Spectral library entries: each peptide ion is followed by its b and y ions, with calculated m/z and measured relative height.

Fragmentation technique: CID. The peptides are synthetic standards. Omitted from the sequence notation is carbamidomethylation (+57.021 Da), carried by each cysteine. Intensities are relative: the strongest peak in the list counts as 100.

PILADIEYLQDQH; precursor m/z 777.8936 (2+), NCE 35
284.135 = 7 [y2]
324.228 = 19 [b3]
395.265 = 17 [b4]
399.162 = 24 [y3]
466.709 = 1 [y7^2+]
510.292 = 78 [b5]
523.251 = 1 [y8^2+]
527.221 = 30 [y4]
580.765 = 1 [y9^2+]
616.283 = 3 [y10^2+]
623.376 = 30 [b6]
640.305 = 60 [y5]
672.825 = 12 [y11^2+]
729.367 = 3 [y12^2+]
752.419 = 46 [b7]
803.368 = 81 [y6]
915.482 = 48 [b8]
932.411 = 100 [y7]
1028.566 = 43 [b9]
1045.495 = 55 [y8]
1156.625 = 24 [b10]
1160.522 = 66 [y9]
1231.559 = 58 [y10]
1271.652 = 19 [b11]
1344.643 = 62 [y11]
1399.710 = 9 [b12]
1457.727 = 2 [y12]

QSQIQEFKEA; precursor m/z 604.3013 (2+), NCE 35
216.098 = 3 [b2]
219.098 = 5 [y2]
344.156 = 5 [b3]
347.193 = 29 [y3]
432.727 = 3 [y7^2+]
457.241 = 13 [b4]
494.261 = 35 [y4]
495.256 = 21 [b8^2+]
496.756 = 10 [y8^2+]
540.272 = 6 [y9^2+]
559.777 = 100 [b9^2+]
585.299 = 16 [b5]
623.304 = 36 [y5]
714.342 = 11 [b6]
751.362 = 36 [y6]
861.410 = 24 [b7]
864.446 = 16 [y7]
989.505 = 19 [b8]
992.505 = 6 [y8]
1079.537 = 2 [y9]

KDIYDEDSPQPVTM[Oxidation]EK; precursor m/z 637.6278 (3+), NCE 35
244.129 = 1 [b2]
357.213 = 2 [b3]
360.683 = 35 [y6^2+]
423.191 = 2 [y3]
473.239 = 57 [y8^2+]
483.706 = 4 [b8^2+]
516.755 = 4 [y9^2+]
520.277 = 6 [b4]
524.238 = 7 [y4]
532.233 = 4 [b9^2+]
574.269 = 2 [y10^2+]
596.262 = 66 [b10^2+]
623.307 = 4 [y5]
694.322 = 6 [b12^2+]
696.303 = 2 [y12^2+]
720.360 = 100 [y6]
744.846 = 2 [b13^2+]
764.346 = 2 [b6]
777.835 = 2 [y13^2+]
818.364 = 1 [b14^2+]
834.377 = 2 [y14^2+]
848.418 = 4 [y7]
879.373 = 4 [b7]
882.885 = 2 [b15^2+]
945.471 = 3 [y8]
966.405 = 42 [b8]
1032.503 = 1 [y9]
1063.458 = 5 [b9]
1191.516 = 13 [b10]

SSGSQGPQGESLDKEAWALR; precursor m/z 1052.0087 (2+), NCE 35
359.240 = 12 [y3]
447.183 = 2 [b5]
504.205 = 2 [b6]
545.319 = 20 [y4]
594.822 = 2 [y10^2+]
616.357 = 50 [y5]
659.344 = 1 [y11^2+]
687.854 = 6 [y12^2+]
729.316 = 5 [b8]
744.334 = 1 [b15^2+]
745.399 = 37 [y6]
751.884 = 4 [y13^2+]
786.338 = 3 [b9]
800.410 = 42 [y14^2+]
828.921 = 95 [y15^2+]
872.892 = 2 [b17^2+]
873.494 = 100 [y7]
892.950 = 6 [y16^2+]
908.411 = 2 [b18^2+]
915.380 = 12 [b10]
936.466 = 26 [y17^2+]
964.953 = 58 [b19^2+]
988.521 = 46 [y8]
1002.412 = 3 [b11]
1008.493 = 11 [y19^2+]
1101.605 = 21 [y9]
1115.496 = 4 [b12]
1188.637 = 80 [y10]
1230.523 = 25 [b13]
1317.680 = 16 [y11]
1358.618 = 7 [b14]
1374.701 = 60 [y12]
1487.661 = 14 [b15]
1502.760 = 4 [y13]
1558.698 = 9 [b16]
1599.812 = 19 [y14]
1656.834 = 21 [y15]
1744.777 = 6 [b17]
1815.814 = 3 [b18]
1928.898 = 7 [b19]

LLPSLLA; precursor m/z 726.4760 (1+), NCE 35
316.223 = 2 [y3]
411.260 = 16 [b4]
500.308 = 100 [y5]
524.344 = 36 [b5]
637.428 = 99 [b6]

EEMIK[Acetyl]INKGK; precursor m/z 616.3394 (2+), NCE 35
204.134 = 6 [y2]
259.092 = 17 [b2]
332.229 = 6 [y3]
365.235 = 4 [y6^2+]
390.133 = 16 [b3]
421.777 = 10 [y7^2+]
446.272 = 42 [y4]
487.297 = 44 [y8^2+]
503.217 = 21 [b4]
514.776 = 4 [b8^2+]
543.287 = 10 [b9^2+]
551.818 = 15 [y9^2+]
559.356 = 59 [y5]
673.323 = 19 [b5]
729.462 = 63 [y6]
786.407 = 3 [b6]
842.546 = 34 [y7]
973.586 = 100 [y8]
1028.544 = 2 [b8]
1085.566 = 29 [b9]
1102.629 = 52 [y9]

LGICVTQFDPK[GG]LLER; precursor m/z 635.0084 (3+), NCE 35
284.197 = 3 [b3]
304.162 = 4 [y2]
386.737 = 1 [y5^2+]
417.246 = 9 [y3]
435.264 = 100 [y6^2+]
444.228 = 3 [b4]
492.777 = 16 [y7^2+]
530.330 = 13 [y4]
543.296 = 8 [b5]
566.311 = 11 [y8^2+]
644.344 = 2 [b6]
680.865 = 17 [y10^2+]
687.348 = 1 [b11^2+]
730.399 = 23 [y11^2+]
743.890 = 1 [b12^2+]
772.402 = 10 [b7]
810.414 = 32 [y12^2+]
864.953 = 2 [b14^2+]
866.956 = 7 [y13^2+]
869.520 = 23 [y6]
895.467 = 13 [y14^2+]
919.471 = 4 [b8]
984.547 = 7 [y7]
1034.498 = 23 [b9]
1131.616 = 5 [y8]

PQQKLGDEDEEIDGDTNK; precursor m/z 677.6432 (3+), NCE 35
226.119 = 4 [b2]
241.640 = 1 [b4^2+]
261.156 = 5 [y2]
325.143 = 1 [y6^2+]
326.692 = 1 [b6^2+]
354.177 = 6 [b3]
362.203 = 6 [y3]
381.685 = 9 [y7^2+]
384.206 = 2 [b7^2+]
446.206 = 4 [y8^2+]
448.727 = 2 [b8^2+]
477.230 = 7 [y4]
482.272 = 5 [b4]
506.241 = 33 [b9^2+]
510.728 = 4 [y9^2+]
534.252 = 43 [y5]
568.241 = 5 [y10^2+]
570.762 = 17 [b10^2+]
595.356 = 11 [b5]
632.762 = 11 [y11^2+]
635.283 = 66 [b11^2+]
649.279 = 100 [y6]
652.378 = 26 [b6]
690.276 = 2 [y12^2+]
691.825 = 22 [b12^2+]
718.787 = 5 [y13^2+]
749.339 = 60 [b13^2+]
762.363 = 46 [y7]
767.405 = 9 [b7]
775.329 = 4 [y14^2+]
777.850 = 3 [b14^2+]
835.363 = 14 [b15^2+]
839.376 = 15 [y15^2+]
885.887 = 5 [b16^2+]
891.405 = 19 [y8]
896.447 = 8 [b8]
903.405 = 8 [y16^2+]
942.908 = 3 [b17^2+]
967.435 = 3 [y17^2+]
1011.474 = 7 [b9]
1020.448 = 3 [y9]
1135.475 = 2 [y10]
1140.517 = 5 [b10]
1269.559 = 7 [b11]

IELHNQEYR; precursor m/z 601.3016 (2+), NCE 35
175.119 = 3 [y1]
243.134 = 13 [b2]
304.164 = 2 [b5^2+]
338.182 = 51 [y2]
356.218 = 2 [b3]
423.696 = 55 [y6^2+]
432.714 = 2 [b7^2+]
467.225 = 6 [y3]
480.238 = 100 [y7^2+]
493.277 = 16 [b4]
514.246 = 2 [b8^2+]
544.760 = 19 [y8^2+]
595.283 = 5 [y4]
607.320 = 2 [b5]
709.326 = 78 [y5]
735.378 = 5 [b6]
846.385 = 41 [y6]
864.421 = 34 [b7]
959.469 = 25 [y7]
1027.484 = 6 [b8]
1088.512 = 2 [y8]

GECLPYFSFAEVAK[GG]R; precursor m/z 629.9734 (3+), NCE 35
187.071 = 4 [b2]
347.102 = 23 [b3]
394.225 = 1 [y6^2+]
417.257 = 6 [y2]
460.186 = 12 [b4]
467.759 = 2 [y7^2+]
488.294 = 10 [y3]
511.275 = 4 [y8^2+]
557.239 = 1 [b5]
584.809 = 3 [y9^2+]
587.362 = 8 [y4]
666.341 = 2 [y10^2+]
714.867 = 100 [y11^2+]
720.302 = 1 [b6]
771.409 = 44 [y12^2+]
787.442 = 3 [y6]
851.424 = 66 [y13^2+]
857.401 = 2 [b14^2+]
867.371 = 2 [b7]
934.510 = 1 [y7]
1021.543 = 1 [y8]

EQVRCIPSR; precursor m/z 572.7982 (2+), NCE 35
175.119 = 9 [y1]
258.108 = 3 [b2]
262.151 = 2 [y2]
359.204 = 46 [y3]
394.713 = 3 [y6^2+]
442.226 = 1 [b7^2+]
444.248 = 5 [y7^2+]
472.288 = 10 [y4]
485.742 = 2 [b8^2+]
508.277 = 100 [y8^2+]
513.278 = 8 [b4]
632.318 = 28 [y5]
673.309 = 6 [b5]
786.393 = 38 [b6]
883.445 = 1 [b7]
970.477 = 24 [b8]

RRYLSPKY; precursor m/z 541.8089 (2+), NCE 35
182.081 = 2 [y1]
310.176 = 2 [y2]
313.210 = 2 [b2]
338.698 = 1 [b5^2+]
407.229 = 5 [y3]
451.272 = 100 [b7^2+]
463.758 = 1 [y7^2+]
494.261 = 1 [y4]
589.357 = 1 [b4]
770.408 = 2 [y6]
901.537 = 2 [b7]

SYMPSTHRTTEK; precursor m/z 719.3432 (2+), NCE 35
251.103 = 14 [b2]
276.155 = 5 [y2]
382.143 = 5 [b3]
478.251 = 5 [y4]
480.721 = 2 [b8^2+]
528.775 = 100 [y9^2+]
581.769 = 5 [b10^2+]
594.296 = 55 [y10^2+]
634.352 = 9 [y5]
646.290 = 27 [b11^2+]
667.276 = 5 [b6]
675.827 = 7 [y11^2+]
771.411 = 11 [y6]
804.334 = 5 [b7]
872.458 = 7 [y7]
959.490 = 7 [y8]
960.436 = 14 [b8]
1056.543 = 75 [y9]
1061.483 = 2 [b9]
1162.531 = 5 [b10]
1187.584 = 5 [y10]
1291.574 = 5 [b11]

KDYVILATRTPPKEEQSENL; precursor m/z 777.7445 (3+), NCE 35
244.129 = 2 [b2]
246.145 = 1 [y2]
407.193 = 2 [b3]
462.219 = 2 [y4]
488.733 = 2 [y8^2+]
506.261 = 4 [b4]
530.811 = 6 [b9^2+]
581.335 = 13 [b10^2+]
585.786 = 4 [y10^2+]
590.278 = 2 [y5]
619.345 = 6 [b5]
629.861 = 3 [b11^2+]
636.309 = 1 [y11^2+]
678.388 = 4 [b12^2+]
714.360 = 7 [y12^2+]
719.321 = 5 [y6]
732.429 = 4 [b6]
742.435 = 6 [b13^2+]
764.884 = 5 [y13^2+]
800.402 = 9 [y14^2+]
803.466 = 2 [b7]
806.956 = 4 [b14^2+]
848.363 = 3 [y7]
856.944 = 20 [y15^2+]
871.478 = 7 [b15^2+]
904.514 = 5 [b8]
913.486 = 24 [y16^2+]
935.507 = 9 [b16^2+]
963.021 = 17 [y17^2+]
976.458 = 1 [y8]
979.023 = 8 [b17^2+]
1043.544 = 26 [b18^2+]
1044.552 = 44 [y18^2+]
1060.615 = 2 [b9]
1073.511 = 2 [y9]
1100.566 = 9 [b19^2+]
1102.066 = 100 [y19^2+]
1161.663 = 3 [b10]
1170.564 = 7 [y10]
1271.611 = 2 [y11]